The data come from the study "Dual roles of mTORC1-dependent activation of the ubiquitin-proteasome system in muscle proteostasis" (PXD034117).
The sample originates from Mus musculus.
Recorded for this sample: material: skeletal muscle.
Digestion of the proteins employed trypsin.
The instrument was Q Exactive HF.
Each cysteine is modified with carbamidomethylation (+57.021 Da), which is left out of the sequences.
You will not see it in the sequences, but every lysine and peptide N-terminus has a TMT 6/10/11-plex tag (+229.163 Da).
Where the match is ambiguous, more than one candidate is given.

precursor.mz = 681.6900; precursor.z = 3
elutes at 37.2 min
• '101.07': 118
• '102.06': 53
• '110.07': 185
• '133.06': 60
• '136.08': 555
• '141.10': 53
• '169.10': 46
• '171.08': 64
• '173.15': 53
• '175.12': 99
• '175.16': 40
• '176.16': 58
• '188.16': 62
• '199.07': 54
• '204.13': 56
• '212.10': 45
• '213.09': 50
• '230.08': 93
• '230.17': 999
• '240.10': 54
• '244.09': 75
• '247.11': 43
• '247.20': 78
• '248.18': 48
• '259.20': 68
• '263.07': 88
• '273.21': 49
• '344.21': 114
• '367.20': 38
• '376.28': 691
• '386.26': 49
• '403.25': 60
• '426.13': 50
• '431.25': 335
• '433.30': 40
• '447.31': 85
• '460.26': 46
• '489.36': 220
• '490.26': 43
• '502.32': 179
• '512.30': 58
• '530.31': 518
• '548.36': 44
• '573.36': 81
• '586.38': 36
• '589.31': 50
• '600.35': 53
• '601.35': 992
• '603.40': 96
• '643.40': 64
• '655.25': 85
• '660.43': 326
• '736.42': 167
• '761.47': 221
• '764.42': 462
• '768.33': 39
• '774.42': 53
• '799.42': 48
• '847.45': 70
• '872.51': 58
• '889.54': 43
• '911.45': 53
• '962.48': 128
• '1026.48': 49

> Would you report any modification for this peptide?
Yes, namely oxidation on M6.

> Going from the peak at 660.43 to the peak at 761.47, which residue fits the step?
The step is 101.04; threonine (T) has residue mass 101.05 and matches it.

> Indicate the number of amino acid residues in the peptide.
It has 14 residues.

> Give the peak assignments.
101.07 Imm-Q | 136.08 Imm-Y | 230.17 cleaved tag | 244.09 internal-DQ | 263.07 internal-M[Oxidation]D | 344.21 b1 | 376.28 y1 | 403.25 a2 | 426.13 internal-YM[Oxidation]D | 431.25 b2 | 489.36 y2 | 502.32 a3 | 512.30 b3-H2O | 530.31 b3 | 573.36 a4 | 586.38 y3-NH3 | 601.35 b4 | 603.40 y3 | 643.40 y4-NH3 | 660.43 y4 | 736.42 a5 | 761.47 y5 | 764.42 b5 | 847.45 b6-CH4SO | 872.51 y6-NH3 | 889.54 y6 | 911.45 b6 | 962.48 b7-CH4SO | 1026.48 b7

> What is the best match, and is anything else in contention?
NSVAYM[Oxidation]DQQTGNLK (90%)

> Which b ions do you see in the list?
b1, b2, b3, b4, b5, b6 and b7.

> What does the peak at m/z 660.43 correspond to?
Identity of m/z 660.43: y4 - the last 4 residues (GNLK), charge 1+.